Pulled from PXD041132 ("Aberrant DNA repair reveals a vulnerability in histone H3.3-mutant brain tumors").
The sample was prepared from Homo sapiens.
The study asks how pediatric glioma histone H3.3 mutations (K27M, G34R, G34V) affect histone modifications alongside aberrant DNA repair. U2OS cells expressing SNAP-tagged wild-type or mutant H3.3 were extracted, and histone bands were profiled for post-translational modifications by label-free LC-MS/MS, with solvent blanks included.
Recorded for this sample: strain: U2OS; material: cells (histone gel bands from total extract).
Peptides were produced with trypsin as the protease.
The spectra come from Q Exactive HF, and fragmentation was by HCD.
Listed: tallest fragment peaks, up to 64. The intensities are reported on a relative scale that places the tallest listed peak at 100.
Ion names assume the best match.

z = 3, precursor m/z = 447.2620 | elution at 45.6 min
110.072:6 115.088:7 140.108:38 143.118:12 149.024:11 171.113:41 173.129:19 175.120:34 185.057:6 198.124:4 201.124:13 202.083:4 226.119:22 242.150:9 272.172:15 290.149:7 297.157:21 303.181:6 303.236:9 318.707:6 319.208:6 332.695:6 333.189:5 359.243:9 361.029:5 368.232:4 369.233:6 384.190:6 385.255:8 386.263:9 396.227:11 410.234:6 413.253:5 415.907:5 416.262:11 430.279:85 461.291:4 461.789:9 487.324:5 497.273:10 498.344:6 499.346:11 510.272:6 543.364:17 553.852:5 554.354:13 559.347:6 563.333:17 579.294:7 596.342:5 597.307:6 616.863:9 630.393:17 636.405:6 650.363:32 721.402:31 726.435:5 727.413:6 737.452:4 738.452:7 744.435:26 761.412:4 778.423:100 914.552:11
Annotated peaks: 175.120 y1 +R | 359.243 y2 +K[+56.0262] | 430.279 y3 +A | 543.364 y4 +I | 630.393 y5 +S | 744.435 y6 +N | 914.552 y8 +AV | 201.124 b2 +LS | 497.273 b5 +PQA | 596.342 b6 +V | 413.253 y3-NH3 | 726.435 y6-H2O | 727.413 y6-NH3 | 173.129 a2 | 297.157 int. PQA | 384.190 int. SPQA | 396.227 int. PQAV | 510.272 int. PQAVN
Sequences that fit:
1) LSPQAVNSIAK[+56.0262]R [probable]
PTMs: propionylation on K11 | Chemical formula: C58H102N18O18 | Monoisotopic mass: 1338.7619 Da | Precursor mass error: +1.7 ppm | Protein's organism: Homo sapiens | Residues whose order the peaks leave open: L1-S2, P3-Q4